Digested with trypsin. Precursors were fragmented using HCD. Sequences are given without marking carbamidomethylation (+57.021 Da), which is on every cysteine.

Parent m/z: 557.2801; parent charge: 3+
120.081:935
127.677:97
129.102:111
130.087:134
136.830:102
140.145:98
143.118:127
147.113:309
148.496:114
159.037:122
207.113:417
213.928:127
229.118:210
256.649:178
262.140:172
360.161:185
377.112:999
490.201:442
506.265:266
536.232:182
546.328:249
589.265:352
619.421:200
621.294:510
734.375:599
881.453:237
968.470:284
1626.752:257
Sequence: CTDLVISFIDMLDK
Reliability: 0.99
Close rivals: none
PTMs: only the fixed ones
Formula: C73H120N16O24S2
Calculated monoisotopic mass: 1668.8103 Da
Mass error: +4.9 ppm
Explained intensity: 72%
Backbone bonds with an ion: 10 of 13
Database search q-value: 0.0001
Measured neutral mass: 1668.818 Da
Annotated peaks:
147.113 y1
262.140 y2
506.265 y4
621.294 y5
734.375 y6
881.453 y7
968.470 y8
377.112 b3
490.201 b4
589.265 b5
129.102 y1-H2O
130.087 y1-NH3
229.118 int DL
360.161 int IDM
120.081 Imm-F